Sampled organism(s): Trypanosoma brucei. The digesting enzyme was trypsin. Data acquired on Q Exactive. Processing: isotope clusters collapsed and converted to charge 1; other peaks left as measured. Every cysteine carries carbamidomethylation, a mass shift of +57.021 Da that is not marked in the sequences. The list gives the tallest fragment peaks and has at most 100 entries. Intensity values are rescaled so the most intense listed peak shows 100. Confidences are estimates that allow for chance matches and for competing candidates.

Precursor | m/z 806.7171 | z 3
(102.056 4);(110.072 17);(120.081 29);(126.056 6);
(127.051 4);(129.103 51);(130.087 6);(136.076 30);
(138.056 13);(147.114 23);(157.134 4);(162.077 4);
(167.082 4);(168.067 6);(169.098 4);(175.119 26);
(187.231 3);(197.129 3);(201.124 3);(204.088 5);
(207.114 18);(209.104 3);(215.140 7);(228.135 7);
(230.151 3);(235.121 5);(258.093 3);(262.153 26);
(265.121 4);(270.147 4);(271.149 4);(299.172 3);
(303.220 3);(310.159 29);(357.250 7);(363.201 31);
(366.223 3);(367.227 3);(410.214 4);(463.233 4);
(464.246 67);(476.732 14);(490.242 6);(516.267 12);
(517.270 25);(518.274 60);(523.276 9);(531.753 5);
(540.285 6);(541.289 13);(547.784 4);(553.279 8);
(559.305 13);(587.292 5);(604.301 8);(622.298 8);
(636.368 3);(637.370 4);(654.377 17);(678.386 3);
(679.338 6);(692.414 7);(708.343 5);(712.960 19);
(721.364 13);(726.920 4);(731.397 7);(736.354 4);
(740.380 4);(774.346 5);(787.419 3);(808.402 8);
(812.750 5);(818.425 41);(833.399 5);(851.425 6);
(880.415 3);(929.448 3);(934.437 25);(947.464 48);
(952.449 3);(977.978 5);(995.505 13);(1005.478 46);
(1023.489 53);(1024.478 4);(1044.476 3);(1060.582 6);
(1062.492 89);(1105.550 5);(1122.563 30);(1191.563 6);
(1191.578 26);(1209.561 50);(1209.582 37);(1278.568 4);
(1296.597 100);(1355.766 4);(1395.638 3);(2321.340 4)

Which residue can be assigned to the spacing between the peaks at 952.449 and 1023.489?
Gap 71.040: alanine (A), residue mass 71.037.

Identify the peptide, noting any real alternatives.
GDTKPHASGTAVSFDEK[+226.0776]TTSR
Certainty: 0.90
Alternative assignments: none

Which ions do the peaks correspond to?
imm E: 102.056
imm H: 110.072
imm F: 120.081
y1: 175.119
internal-HA: 209.104
internal-TK: 230.151
internal-PH: 235.121
y2: 262.153
y3: 363.201
y4: 464.246
b10^2: 476.732
y7^2: 531.753
b15^2: 736.354
y5: 818.425
b9-H2O: 833.399
y6-H2O: 929.448
b10-H2O: 934.437
y6: 947.464
b10: 952.449
b11-H2O: 1005.478
b11: 1023.489
y7-H2O: 1044.476
y7: 1062.492
b12: 1122.563
y8-H2O: 1191.563
b13-H2O: 1191.578
y8: 1209.561
b13: 1209.582
y9-H2O: 1278.568
y9: 1296.597

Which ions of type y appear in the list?
y1, y2, y3, y4, y5, y6, y7, y8 and y9.

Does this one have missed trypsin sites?
It has none.

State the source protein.
Cation/H+ exchanger transmembrane domain-containing protein (Tb11.03.0300, Q387G6), residues 126 to 146.